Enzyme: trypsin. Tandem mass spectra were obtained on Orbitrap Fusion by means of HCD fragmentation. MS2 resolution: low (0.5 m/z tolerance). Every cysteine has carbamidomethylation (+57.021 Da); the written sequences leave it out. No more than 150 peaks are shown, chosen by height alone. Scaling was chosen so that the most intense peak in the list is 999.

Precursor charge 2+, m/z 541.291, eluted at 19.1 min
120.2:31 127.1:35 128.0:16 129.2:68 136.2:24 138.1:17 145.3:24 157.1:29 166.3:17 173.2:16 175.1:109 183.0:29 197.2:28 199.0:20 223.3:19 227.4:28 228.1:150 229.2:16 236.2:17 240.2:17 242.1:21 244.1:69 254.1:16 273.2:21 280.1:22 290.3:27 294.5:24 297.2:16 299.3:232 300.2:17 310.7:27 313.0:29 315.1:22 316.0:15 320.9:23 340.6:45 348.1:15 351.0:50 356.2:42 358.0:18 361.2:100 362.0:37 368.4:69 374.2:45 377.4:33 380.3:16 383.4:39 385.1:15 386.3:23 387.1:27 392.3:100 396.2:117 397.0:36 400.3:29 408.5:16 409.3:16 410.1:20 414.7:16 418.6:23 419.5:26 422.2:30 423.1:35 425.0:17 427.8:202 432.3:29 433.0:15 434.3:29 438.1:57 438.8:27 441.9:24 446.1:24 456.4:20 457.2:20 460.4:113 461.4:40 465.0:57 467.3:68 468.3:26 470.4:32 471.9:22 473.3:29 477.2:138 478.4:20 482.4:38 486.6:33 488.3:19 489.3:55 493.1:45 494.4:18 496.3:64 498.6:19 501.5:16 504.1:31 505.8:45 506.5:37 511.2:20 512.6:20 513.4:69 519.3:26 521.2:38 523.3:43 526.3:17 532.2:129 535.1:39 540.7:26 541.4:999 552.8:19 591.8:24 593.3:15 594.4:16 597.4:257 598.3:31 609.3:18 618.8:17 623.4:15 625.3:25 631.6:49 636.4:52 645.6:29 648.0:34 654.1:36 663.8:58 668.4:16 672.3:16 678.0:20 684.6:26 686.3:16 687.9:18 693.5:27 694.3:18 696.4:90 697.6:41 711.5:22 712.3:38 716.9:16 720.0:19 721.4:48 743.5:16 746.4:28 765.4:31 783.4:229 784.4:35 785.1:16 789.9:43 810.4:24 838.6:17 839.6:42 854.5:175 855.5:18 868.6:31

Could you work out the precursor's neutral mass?
By the relation M = (m/z − 1.00728) × 2, M is 1080.567 Da.

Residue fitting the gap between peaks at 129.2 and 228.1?
The two peaks differ by 98.9; this matches valine (V), residue mass 99.1.

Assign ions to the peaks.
{"175.1": "y1", "290.3": "y2", "361.2": "y3", "460.4": "y4", "597.4": "y5", "696.4": "y6", "783.4": "y7", "392.3": "y7²⁺", "854.5": "y8", "427.8": "y8²⁺", "477.2": "y9²⁺", "129.2": "b2", "228.1": "b3", "299.3": "b4", "386.3": "b5", "721.4": "b8", "157.1": "y1-H2O", "273.2": "y2-NH3", "467.3": "b6-H2O", "532.2": "precursor-H2O²⁺", "461.4": "y4 isotope", "468.3": "b6-H2O isotope", "598.3": "y5 isotope", "697.6": "y6 isotope", "784.4": "y7 isotope", "855.5": "y8 isotope"}

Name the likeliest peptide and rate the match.
1. AGVASVHVADR: almost certain, 99%

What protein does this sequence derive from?
Sulfite reductase [NADPH] flavoprotein alpha-component (cysJ, A0A2N9ASB8), residues 414 to 424; it is shared, with other genes numbering 1.